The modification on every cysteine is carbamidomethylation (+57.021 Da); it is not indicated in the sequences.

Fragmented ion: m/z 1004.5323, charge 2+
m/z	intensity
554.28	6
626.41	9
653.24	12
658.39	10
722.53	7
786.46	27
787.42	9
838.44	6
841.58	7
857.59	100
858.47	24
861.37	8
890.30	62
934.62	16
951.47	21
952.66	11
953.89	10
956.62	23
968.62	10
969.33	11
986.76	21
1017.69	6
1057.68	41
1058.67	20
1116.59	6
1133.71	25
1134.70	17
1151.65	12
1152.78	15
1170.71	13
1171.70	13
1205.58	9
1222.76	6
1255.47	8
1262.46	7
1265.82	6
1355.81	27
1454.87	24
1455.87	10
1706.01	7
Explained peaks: 554.28 is b5; 653.24 is b6; 658.39 is y5; 786.46 is y6; 787.42 is y6 M+1; 838.44 is b8; 841.58 is y15²⁺; 857.59 is y7; 858.47 is y7 M+1; 890.30 is y16²⁺; 951.47 is b9; 952.66 is b9 M+1; 956.62 is y8; 1057.68 is y9; 1058.67 is y9 M+1; 1133.71 is b11-H2O; 1134.70 is b11-H2O M+1; 1151.65 is b11; 1152.78 is y10-H2O; 1170.71 is y10; 1205.58 is b12-NH3; 1222.76 is b12; 1355.81 is y12; 1454.87 is y13; 1455.87 is y13 M+1; 1706.01 is b16
Candidate: NN(+0.98)PQVVNAITVAQQQVQR
Probability: 50%
Other possibilities: N(+0.98)NPQVVNAITVAQQQVQR, probability 35%; NNPQ(+0.98)VVNAITVAQQQVQR, probability 10%
Too few site-determining ions to place the modification firmly.
Taxon: Saccharomyces cerevisiae | Measured neutral mass: 2007.050 Da

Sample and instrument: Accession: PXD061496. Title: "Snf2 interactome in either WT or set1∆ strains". The material is from Saccharomyces cerevisiae. Conditions of this sample: material: Snf2-GFP affinity purification; extract: GFP nanobody pull-down, in-gel trypsin digest. The protease used was trypsin. The measurements were made on Orbitrap Fusion. Fragment masses are of low resolution, good to about 0.5 m/z.